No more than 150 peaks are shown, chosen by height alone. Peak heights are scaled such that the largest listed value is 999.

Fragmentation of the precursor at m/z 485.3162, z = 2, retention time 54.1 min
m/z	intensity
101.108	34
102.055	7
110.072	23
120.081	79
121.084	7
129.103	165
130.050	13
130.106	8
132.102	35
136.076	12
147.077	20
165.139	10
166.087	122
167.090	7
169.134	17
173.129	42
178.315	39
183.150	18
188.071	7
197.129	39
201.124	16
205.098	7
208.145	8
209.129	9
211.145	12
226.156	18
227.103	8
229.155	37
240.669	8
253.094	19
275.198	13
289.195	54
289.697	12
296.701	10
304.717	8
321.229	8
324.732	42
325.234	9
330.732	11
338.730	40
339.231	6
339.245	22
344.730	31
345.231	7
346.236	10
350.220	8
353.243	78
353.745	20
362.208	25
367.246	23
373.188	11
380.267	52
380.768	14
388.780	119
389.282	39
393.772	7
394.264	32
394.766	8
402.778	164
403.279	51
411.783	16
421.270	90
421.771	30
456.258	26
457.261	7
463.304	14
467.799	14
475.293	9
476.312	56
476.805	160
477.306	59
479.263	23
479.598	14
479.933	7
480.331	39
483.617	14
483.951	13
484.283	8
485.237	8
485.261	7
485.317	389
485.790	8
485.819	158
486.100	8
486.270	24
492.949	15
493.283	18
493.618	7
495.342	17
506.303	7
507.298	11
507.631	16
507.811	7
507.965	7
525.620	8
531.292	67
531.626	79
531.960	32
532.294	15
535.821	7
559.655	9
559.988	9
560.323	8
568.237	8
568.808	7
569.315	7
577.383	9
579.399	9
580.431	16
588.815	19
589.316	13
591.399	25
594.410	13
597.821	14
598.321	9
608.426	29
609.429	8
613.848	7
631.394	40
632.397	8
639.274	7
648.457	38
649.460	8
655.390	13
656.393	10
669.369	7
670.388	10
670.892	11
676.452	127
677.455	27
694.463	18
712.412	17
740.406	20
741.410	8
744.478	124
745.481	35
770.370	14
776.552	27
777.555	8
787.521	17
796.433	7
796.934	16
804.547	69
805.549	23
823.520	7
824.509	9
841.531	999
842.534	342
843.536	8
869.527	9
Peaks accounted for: 166.087 (y1 +F) | 362.208 (y3 +PV) | 475.293 (y4 +L) | 631.394 (y5 +R) | 744.478 (y6 +I) | 841.531 (y7 +P) | 421.270 (y7++) | 226.156 (b2 +KP) | 495.342 (b4 +IR) | 608.426 (b5 +L) | 304.717 (b5++) | 353.243 (b6++ +P) | 804.547 (b7 +V) | 402.778 (b7++) | 824.509 (y7-NH3) | 208.145 (b2-H2O) | 209.129 (b2-NH3) | 321.229 (b3-H2O) | 591.399 (b5-NH3) | 344.730 (b6-NH3++) | 787.521 (b7-NH3) | 393.772 (b7-H2O++) | 394.264 (b7-NH3++) | 101.108 (a1) | 580.431 (a5) | 776.552 (a7) | 476.312 (precursor-H2O++) | 476.805 (precursor-NH3++) | 485.317 (precursor++) | 169.134 (internal PV-CO) | 183.150 (internal PI-CO) | 197.129 (internal PV) | 211.145 (internal PI) | 367.246 (internal PIR) | 480.331 (internal PIRL) | 577.383 (internal PIRLP) | 676.452 (internal PIRLPV) | 120.081 (F immonium) | 121.084 (F immonium isotope) | 167.090 (y1 isotope) | 345.231 (b6-NH3++ isotope) | 353.745 (b6++ isotope) | 394.766 (b7-NH3++ isotope) | 403.279 (b7++ isotope) | 421.771 (y7++ isotope) | 477.306 (precursor-NH3++ isotope) | 485.819 (precursor++ isotope) | 609.429 (b5 isotope) | 632.397 (y5 isotope) | 677.455 (internal PIRLPV isotope) | 745.481 (y6 isotope) | 777.555 (a7 isotope) | 805.549 (b7 isotope) | 842.534 (y7 isotope) | 843.536 (y7 2nd isotope)
Best match: KPIRLPVF, 99%
Modified residues: none; Theoretical neutral mass: 968.6171 Da; Intensity explained: 68%; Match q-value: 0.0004; Protein: Protein FAM171A1 (FAM171A1, Q5VUB5); Protein positions: 103-110; Precursor neutral mass: 968.618 Da

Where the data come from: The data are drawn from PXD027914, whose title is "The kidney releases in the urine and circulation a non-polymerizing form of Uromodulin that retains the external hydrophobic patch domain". The sample under study is from Homo sapiens. Sample conditions: method: Orbitrap Fusion Lumos, chymotrypsin digest, EThcD. The proteins had been digested by chymotrypsin. Which fragmentation method? HCD.